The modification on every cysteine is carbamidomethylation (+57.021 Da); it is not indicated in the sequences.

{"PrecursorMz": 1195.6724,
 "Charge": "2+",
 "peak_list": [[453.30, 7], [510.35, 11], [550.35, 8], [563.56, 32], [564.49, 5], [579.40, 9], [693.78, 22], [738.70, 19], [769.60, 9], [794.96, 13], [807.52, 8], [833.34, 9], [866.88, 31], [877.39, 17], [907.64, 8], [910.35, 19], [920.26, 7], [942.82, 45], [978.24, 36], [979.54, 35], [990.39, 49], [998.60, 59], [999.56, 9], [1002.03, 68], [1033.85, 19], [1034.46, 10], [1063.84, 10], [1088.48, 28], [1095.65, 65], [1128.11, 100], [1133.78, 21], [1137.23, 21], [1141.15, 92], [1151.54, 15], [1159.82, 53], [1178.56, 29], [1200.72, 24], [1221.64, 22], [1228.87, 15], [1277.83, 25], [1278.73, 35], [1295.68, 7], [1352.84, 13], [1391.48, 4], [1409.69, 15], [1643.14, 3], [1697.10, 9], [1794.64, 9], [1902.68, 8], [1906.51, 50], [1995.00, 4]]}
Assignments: 998.60 -> y9; 1409.69 -> y13; 1697.10 -> y16; 510.35 -> b5; 1643.14 -> b16; 1002.03 -> b19²⁺; 1137.23 -> b22²⁺; 1278.73 -> b13-NH3; 1095.65 -> y10 or b11; 1277.83 -> b13-H2O or y12-H2O; 999.56 -> y9+i
Interpretation: LAPDLLASISNISPHLM(+15.99)IVIASV 90%
Mods: oxidation on M17 | Formula: C108H184N26O32S | Matched intensity: 26% | Bond coverage: 7 of 22 | Protein: Msx2-interacting protein (SPEN, Q96T58) | Residues: 3642-3664 | Taxon: Homo sapiens | Stretches of unproven order: L1-L5, L6-A7, S8-S10, N11-P14, H15-L16, M17-V19, I20-S22

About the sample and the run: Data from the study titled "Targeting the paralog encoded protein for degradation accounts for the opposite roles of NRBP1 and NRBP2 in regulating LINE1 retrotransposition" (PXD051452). Sample: Homo sapiens. Experimental condition: strain: MCF-7; material: cells; extract: immunoprecipitate, in-gel trypsin digest. The peptides come from proteins digested with trypsin. Fragment masses are of low resolution, good to about 0.5 m/z.